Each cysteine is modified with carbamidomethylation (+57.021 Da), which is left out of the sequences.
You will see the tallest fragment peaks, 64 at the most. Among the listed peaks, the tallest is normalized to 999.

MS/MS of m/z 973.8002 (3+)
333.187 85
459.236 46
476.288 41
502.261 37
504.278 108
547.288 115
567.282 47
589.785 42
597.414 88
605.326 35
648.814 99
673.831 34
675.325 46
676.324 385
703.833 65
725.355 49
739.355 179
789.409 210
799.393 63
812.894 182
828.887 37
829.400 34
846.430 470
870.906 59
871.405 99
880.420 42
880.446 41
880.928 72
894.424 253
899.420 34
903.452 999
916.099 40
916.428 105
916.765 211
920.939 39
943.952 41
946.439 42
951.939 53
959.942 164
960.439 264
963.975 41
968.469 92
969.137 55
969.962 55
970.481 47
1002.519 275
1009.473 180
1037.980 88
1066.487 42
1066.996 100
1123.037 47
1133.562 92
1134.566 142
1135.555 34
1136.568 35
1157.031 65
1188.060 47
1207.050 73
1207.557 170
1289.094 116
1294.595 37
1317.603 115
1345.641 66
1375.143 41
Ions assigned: y(3) +SAR at 333.19; y(5) +DV at 547.29; y(6) +E at 676.32; y(7) +I at 789.41; y(8) +G at 846.43; y(9) +G at 903.45; y(10) +V at 1002.52; y(11) +M at 1133.56; y(11)++ at 567.28; y(12)++ +Y at 648.81; y(17)++ at 899.42; b(9) at 1009.47; y(8)-NH3 at 829.40
What it could be: {"MVLNGELDHLPEGAFYMVGGIEDVSAR": "fairly high, 90%"}
Mods: none
Formula: C128H199N33O41S2
Theoretical neutral mass: 2918.3943 Da
Bonds covered: 11 of 26
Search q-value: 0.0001
Neutral mass: 2918.379 Da
Order taken from the database: M1-H9, P11-F15, D23-V24, S25-R27

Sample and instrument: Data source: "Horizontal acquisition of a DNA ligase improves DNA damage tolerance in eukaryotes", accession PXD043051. Organism: Adineta vaga. Sample details: material: whole animal soluble protein extract. The protease used was trypsin. Note that the instrument was timsTOF Pro.